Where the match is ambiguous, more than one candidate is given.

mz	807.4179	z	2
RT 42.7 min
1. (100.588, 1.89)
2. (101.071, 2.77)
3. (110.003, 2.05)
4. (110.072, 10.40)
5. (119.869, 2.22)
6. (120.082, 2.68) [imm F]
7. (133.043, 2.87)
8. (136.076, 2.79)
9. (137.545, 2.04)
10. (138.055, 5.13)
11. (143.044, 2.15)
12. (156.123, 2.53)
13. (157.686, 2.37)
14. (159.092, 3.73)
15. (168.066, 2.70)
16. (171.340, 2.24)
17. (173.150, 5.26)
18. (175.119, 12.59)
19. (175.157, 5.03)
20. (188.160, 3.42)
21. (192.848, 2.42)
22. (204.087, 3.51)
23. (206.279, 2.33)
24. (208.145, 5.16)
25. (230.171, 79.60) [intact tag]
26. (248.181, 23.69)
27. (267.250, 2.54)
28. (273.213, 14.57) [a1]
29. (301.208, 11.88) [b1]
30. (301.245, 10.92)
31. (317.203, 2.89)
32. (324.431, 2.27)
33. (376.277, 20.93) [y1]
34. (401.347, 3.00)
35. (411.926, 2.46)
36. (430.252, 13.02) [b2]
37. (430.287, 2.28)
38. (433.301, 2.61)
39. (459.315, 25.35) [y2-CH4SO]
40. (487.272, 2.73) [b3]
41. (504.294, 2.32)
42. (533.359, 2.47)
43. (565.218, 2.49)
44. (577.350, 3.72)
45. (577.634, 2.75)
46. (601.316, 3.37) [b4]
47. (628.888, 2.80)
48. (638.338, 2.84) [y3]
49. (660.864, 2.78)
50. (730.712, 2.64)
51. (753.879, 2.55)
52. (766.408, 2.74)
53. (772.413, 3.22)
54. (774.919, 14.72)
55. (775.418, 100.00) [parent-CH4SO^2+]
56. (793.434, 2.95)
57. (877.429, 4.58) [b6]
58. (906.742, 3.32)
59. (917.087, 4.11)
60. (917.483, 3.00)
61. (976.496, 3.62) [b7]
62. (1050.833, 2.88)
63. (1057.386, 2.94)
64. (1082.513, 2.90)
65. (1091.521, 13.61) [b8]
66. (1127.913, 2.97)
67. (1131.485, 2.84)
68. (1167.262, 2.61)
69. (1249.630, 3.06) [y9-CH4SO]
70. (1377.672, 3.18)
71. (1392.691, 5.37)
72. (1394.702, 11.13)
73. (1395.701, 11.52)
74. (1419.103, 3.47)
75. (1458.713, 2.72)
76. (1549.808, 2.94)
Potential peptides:
- (+229.16)-AEGNFEVDM(+15.99)K(+229.16), 99%
Modified residues: a TMT 6/10/11-plex tag on the N-terminus, oxidation on M9 and a TMT 6/10/11-plex tag on K10
Theoretical neutral mass: 1612.8173 Da
Mass error: +2.5 ppm
Cleavages seen: 8 of 9
Residues the ladder does not order: F5-E6

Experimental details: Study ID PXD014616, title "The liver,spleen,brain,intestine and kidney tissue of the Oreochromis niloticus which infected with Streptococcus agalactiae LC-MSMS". Sample source (organism): Oreochromis niloticus niloticus. Experimental condition: fraction: 5. Proteolysis: trypsin. Instrument: Q Exactive, HCD.